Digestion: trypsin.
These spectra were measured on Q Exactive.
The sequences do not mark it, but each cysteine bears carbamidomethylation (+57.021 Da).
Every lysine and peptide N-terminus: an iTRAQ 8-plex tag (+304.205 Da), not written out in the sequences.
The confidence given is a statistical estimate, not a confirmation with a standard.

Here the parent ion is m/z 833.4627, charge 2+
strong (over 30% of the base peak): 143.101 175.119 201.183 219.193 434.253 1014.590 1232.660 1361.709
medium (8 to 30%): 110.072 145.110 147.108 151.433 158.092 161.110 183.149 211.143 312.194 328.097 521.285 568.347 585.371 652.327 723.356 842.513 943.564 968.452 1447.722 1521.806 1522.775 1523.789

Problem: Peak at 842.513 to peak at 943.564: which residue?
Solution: The gap comes to 101.051. The residue that fits is threonine (T), residue mass 101.048.

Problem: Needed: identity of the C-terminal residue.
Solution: It is arginine (R).

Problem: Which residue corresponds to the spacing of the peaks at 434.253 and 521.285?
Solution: The spacing comes out at 87.032. That corresponds to serine (S), residue mass 87.032.

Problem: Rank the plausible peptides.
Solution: ESMATGSIPITVR (confidence 0.99)

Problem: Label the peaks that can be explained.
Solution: 434.253 [b1]; 1232.660 [y12]; 175.119 [y1]; 1014.590 [y10]; 943.564 [y9]; 521.285 [b2]; 585.371 [y5]; 842.513 [y8]; 568.347 [y5-NH3]; 968.452 [b7]; 723.356 [b4]; 158.092 [y1-NH3]; 652.327 [b3]; 211.143 [internal IP]; 183.149 [internal IP-CO]

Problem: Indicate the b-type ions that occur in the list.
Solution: b1, b2, b3, b4 and b7.

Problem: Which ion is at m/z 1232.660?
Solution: The ion y12 gives the peak at m/z 1232.660; it corresponds to the last 12 residues (SMATGSIPITVR), charge 1+.

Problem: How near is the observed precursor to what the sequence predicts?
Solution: m/z (calc) = 833.4610; error = +2.1 ppm.